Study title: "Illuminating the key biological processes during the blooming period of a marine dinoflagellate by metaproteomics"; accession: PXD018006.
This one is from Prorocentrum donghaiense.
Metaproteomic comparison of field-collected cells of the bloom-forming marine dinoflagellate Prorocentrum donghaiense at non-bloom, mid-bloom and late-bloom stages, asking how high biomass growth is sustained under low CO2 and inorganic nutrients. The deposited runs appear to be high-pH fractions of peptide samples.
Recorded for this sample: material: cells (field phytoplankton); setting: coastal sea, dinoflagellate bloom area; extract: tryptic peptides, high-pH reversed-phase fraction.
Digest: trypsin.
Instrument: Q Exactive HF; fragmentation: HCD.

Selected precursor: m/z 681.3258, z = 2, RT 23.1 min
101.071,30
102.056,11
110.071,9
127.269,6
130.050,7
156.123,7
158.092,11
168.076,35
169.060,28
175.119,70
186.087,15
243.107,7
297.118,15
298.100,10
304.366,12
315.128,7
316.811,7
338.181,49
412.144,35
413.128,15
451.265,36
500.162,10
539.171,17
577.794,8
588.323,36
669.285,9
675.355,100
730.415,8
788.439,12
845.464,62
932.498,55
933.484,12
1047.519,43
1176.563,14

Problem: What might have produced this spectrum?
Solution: QGEDSGISHLYR - firm, 99%

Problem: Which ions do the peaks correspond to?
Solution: {"a(1)+": 101.07, "immonium E": 102.06, "immonium H": 110.07, "a(2)+": 158.09, "b(2)-H2O+": 168.08, "b(2)-NH3+": 169.06, "y(1)+": 175.12, "b(2)+": 186.09, "b(3)-H2O+": 297.12, "b(3)-NH3+": 298.10, "b(3)+": 315.13, "y(2)+": 338.18, "b(4)-H2O+": 412.14, "b(4)-NH3+": 413.13, "y(3)+": 451.27, "b(5)-NH3+": 500.16, "y(4)+": 588.32, "b(7)-H2O+": 669.29, "y(5)+": 675.36, "y(6)+": 788.44, "y(7)+": 845.46, "y(8)+": 932.50, "y(9)+": 1047.52, "y(10)+": 1176.56}

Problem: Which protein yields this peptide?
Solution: Calreticulin (PCOR1329_LOCUS48656, A0ABN9UHU1, Prorocentrum cordatum), residues 162 to 173.